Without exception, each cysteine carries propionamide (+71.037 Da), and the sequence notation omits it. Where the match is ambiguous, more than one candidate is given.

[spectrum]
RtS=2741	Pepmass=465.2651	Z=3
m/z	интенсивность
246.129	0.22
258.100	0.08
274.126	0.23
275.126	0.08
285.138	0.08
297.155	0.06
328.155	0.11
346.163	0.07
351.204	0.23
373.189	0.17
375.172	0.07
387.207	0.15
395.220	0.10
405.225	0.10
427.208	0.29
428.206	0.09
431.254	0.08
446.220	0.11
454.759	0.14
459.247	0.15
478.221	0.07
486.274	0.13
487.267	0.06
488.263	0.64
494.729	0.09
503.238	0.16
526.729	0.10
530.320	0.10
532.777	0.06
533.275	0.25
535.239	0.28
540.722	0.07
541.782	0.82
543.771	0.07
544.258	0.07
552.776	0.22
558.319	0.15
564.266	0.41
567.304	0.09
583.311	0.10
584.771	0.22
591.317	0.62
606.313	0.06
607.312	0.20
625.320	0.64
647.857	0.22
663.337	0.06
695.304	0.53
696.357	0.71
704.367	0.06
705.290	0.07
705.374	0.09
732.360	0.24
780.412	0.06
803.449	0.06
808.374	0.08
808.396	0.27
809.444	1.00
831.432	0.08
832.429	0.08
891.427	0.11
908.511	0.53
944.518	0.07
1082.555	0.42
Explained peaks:
m/z 351.204: y3
m/z 488.263: y4
m/z 625.320: y5
m/z 696.357: y6
m/z 809.444: y7
m/z 405.225: y7²⁺
m/z 908.511: y8
m/z 454.759: y8²⁺
m/z 1082.555: y9
m/z 541.782: y9²⁺
m/z 591.317: y10²⁺
m/z 647.857: y11²⁺
m/z 486.274: b4
m/z 533.275: y9-NH3²⁺
m/z 275.126: int(HH)
m/z 285.138: int(HF)
m/z 346.163: int(AHH)
m/z 373.189: int(VCV)
m/z 387.207: int(LVC)
m/z 459.247: int(LAHH)
Potential peptides:
1. VLVCVLAHHFGK: 0.99
Matched intensity: 55% | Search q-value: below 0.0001 | Protein: Hemoglobin subunit beta (HBB, P68871) | Position in protein: 110-121 | Taxon: Homo sapiens | Neutral mass: 1392.773 Da | Termini: one end was not made by the enzyme | Residues the ladder does not order: F10-K12

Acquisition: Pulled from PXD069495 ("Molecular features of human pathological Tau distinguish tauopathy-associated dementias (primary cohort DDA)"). The sample material stems from Homo sapiens. Recorded for this sample: material: cerebral cortex; clinical group: chronic traumatic encephalopathy; extract: sarkosyl-insoluble fraction. Proteins were digested with trypsin. Spectra from timsTOF Pro.